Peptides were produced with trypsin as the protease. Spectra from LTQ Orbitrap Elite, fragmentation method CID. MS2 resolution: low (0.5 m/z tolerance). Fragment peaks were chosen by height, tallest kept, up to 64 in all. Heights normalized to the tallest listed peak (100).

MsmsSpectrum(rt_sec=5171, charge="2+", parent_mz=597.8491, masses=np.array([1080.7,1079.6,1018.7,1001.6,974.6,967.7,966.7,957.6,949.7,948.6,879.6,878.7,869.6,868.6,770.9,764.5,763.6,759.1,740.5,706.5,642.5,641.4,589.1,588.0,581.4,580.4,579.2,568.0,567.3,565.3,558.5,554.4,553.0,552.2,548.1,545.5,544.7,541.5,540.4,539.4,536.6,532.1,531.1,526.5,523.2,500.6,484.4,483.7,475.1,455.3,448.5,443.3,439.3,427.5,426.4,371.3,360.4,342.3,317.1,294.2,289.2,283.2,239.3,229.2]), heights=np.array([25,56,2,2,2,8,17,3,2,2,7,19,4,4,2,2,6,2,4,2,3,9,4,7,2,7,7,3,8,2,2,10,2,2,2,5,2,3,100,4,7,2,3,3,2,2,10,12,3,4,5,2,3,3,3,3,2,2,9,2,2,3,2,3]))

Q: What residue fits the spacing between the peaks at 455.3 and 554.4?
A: A difference of 99.1 is observed; it matches valine (V), residue mass 99.1.

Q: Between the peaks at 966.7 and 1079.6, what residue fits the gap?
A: It works out to 112.9, which fits leucine or isoleucine (L/I) (residue mass 113.1).

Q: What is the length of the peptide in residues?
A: 11 residues in total.

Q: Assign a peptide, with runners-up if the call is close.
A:
* NAMPGK(ac)VLLIP, 98%

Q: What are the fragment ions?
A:
229.2 → y2
289.2 → a3
317.1 → b3
342.3 → y3
455.3 → y4
540.4 → b10++
554.4 → y5
641.4 → b6
642.5 → b6 isotope
740.5 → b7
878.7 → y8
879.6 → y8 isotope
948.6 → b9-H2O
949.7 → b9-NH3
966.7 → b9
967.7 → b9 isotope
1079.6 → b10

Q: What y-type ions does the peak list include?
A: y2, y3, y4, y5 and y8.

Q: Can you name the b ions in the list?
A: b3, b6, b7, b9 and b10.

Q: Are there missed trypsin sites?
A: Missed cleavages: none.